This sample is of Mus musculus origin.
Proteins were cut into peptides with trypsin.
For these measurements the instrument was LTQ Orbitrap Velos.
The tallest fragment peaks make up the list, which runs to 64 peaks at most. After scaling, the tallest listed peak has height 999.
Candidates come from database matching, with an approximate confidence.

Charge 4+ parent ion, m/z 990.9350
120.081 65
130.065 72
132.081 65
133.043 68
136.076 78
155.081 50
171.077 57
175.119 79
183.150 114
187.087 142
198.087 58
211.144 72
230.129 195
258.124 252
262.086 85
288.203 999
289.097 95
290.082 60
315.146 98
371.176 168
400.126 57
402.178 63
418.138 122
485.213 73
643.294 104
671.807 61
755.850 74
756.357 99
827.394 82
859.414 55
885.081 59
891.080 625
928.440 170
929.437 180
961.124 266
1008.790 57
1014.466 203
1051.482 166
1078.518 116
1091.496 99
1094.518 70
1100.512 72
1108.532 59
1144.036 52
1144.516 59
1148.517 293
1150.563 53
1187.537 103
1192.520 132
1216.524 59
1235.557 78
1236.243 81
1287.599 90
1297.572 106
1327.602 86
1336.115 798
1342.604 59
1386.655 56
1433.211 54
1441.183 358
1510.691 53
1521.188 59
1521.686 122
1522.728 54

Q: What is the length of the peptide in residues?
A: 35 amino acid residues.

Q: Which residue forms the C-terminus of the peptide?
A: R = arginine.

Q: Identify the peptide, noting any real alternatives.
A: AWGSTC[Carbamidomethyl]EQC[Carbamidomethyl]PLPGTEAFREIC[Carbamidomethyl]PAGHGYTYSSSDIR
Assignment confidence: 99%

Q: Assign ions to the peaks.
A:
175.119  y1 +R
288.203  y2 +I
827.394  y7
928.440  y8 +T
1091.496  y9 +Y
1148.517  y10 +G
643.294  y11^2+ +H
1342.604  y12 +G
671.807  y12^2+
1510.691  y14 +PA
755.850  y14^2+
1144.036  y20^2+
1287.599  y23^2+ +GTE
1336.115  y24^2+ +P
891.080  y24^3+
1441.183  y26^2+ +PL
961.124  y26^3+
1521.188  y27^2+ +C[Carbamidomethyl]
1014.466  y27^3+
258.124  b2 +AW
315.146  b3 +G
402.178  b4 +S
1327.602  y24-NH3^2+
485.213  b5-H2O
230.129  a2
155.081  internal PG
183.150  internal PL-CO
211.144  internal PL
262.086  internal TC[Carbamidomethyl]
289.097  internal QC[Carbamidomethyl]
290.082  internal C[Carbamidomethyl]E
371.176  internal C[Carbamidomethyl]PL
400.126  internal C[Carbamidomethyl]EQ-H2O
418.138  internal C[Carbamidomethyl]EQ
120.081  imm(F)
133.043  imm(C(cam))
136.076  imm(Y)
756.357  y14^2+ iso1
929.437  y8 iso1
1521.686  y27^2+ iso1

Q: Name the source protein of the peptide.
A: Latent-transforming growth factor beta-binding protein 2 (Ltbp2, O08999), residues 691 to 725.

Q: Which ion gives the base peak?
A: The peak at m/z 288.203 is y2: the last 2 residues (IR), charge 1+.

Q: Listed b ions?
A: b2, b3 and b4.